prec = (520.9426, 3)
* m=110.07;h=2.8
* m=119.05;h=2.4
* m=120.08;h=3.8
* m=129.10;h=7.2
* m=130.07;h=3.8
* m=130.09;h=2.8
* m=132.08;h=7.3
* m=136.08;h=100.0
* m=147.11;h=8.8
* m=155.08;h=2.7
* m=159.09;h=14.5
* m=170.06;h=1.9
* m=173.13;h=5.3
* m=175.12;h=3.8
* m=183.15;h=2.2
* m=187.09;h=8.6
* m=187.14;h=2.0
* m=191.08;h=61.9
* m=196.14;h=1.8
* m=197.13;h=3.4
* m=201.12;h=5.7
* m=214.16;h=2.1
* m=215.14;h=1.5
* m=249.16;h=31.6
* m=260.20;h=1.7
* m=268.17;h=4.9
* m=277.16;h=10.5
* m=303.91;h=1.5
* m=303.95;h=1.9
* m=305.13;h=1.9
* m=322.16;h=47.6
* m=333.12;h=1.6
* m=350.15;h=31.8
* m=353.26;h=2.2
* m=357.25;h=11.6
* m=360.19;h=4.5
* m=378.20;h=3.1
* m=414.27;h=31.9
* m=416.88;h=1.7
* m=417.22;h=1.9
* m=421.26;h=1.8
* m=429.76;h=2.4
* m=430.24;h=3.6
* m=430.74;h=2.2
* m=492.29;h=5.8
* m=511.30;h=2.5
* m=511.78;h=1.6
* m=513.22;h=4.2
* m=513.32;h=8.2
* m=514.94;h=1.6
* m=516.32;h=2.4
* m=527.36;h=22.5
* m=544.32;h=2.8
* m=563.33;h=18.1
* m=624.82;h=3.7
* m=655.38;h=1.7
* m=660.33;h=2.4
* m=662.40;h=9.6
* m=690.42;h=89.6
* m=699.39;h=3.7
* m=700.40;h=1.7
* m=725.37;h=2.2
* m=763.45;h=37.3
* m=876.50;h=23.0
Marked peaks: 110.07 = H immonium | 159.09 = W immonium | 175.12 = y1 | 214.16 = a2 | 416.88 = y9(3+) | 417.22 = y9(3+) M+1 | 513.32 = y4 | 514.94 = prec-H2O(3+) | 624.82 = y9(2+) | 660.33 = y10(2+) | 699.39 = y5 | 725.37 = b6
Hits: {"QIAPEWHWPQLR": "90%"}
Molecular formula: C74H105N21O17
Monoisotopic mass: 1559.7997 Da
Bonds covered: 6 of 11
Protein's organism: Mus musculus
Measured neutral mass: 1559.806 Da
Likely co-fragmented peptide: YWYLGPLK/2 at m/z 520.28, with 147.11 = y1 | 260.20 = y2 | 350.15 = b2 | 357.25 = y3 | 414.27 = y4 | 513.22 = b3 | 527.36 = y5 | 690.42 = y6 | 876.50 = y7

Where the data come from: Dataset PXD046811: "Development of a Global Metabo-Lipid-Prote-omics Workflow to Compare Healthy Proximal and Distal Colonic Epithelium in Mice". Material from Mus musculus was analysed. Sample details: genotype: wild type; health: healthy. Proteins were proteolysed with trypsin. The mass spectrometer used was Q Exactive HF-X, with HCD as the fragmentation method.